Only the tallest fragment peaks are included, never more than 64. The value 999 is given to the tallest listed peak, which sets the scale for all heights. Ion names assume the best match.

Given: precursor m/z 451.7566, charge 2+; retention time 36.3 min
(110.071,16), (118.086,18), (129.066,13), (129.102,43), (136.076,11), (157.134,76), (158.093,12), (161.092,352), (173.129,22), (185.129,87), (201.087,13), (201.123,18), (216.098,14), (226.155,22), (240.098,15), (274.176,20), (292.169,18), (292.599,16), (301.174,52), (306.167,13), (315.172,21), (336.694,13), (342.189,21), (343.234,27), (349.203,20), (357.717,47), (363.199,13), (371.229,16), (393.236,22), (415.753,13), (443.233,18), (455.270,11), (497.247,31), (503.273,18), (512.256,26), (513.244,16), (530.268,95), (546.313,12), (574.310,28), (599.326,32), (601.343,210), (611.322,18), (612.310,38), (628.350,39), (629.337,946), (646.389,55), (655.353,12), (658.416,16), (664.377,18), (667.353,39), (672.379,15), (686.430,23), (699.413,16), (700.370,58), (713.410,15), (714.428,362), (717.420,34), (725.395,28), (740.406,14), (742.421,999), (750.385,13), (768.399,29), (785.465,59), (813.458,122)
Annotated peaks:
internal LA-CO 157.134
a2 158.093
y2 161.092
internal LA 185.129
y3 274.176
b6-H2O^2 306.167
b6^2 315.172
b3 342.189
b7-NH3^2 363.199
internal SVLA 371.229
b4 443.233
b5-H2O 512.256
b5-NH3 513.244
b5 530.268
a6 601.343
b6-H2O 611.322
b6-NH3 612.310
b6 629.337
y7-H2O 699.413
a7 714.428
y7 717.420
b7-NH3 725.395
b7 742.421
a8 785.465
b8 813.458
Interpretation: NARTSVLAA, probability 0.99
Modifications: none; Formula: C37H67N13O13; Error: +0.6 ppm; Matched intensity: 80%; Bonds covered: 7 of 8; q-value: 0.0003; Source protein: DNA replication licensing factor MCM4 (MCM4, P33991); Residues: 608-616; Precursor neutral mass: 901.499 Da; Order not shown by the fragments: N1-A2

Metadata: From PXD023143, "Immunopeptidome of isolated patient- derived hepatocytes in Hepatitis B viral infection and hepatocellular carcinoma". organism=Homo sapiens. Recorded for this sample: extract: HLA-I bound peptides (immunoprecipitation). Digestion protocol: none (no protease). Run on Orbitrap Fusion Lumos, fragmented with HCD.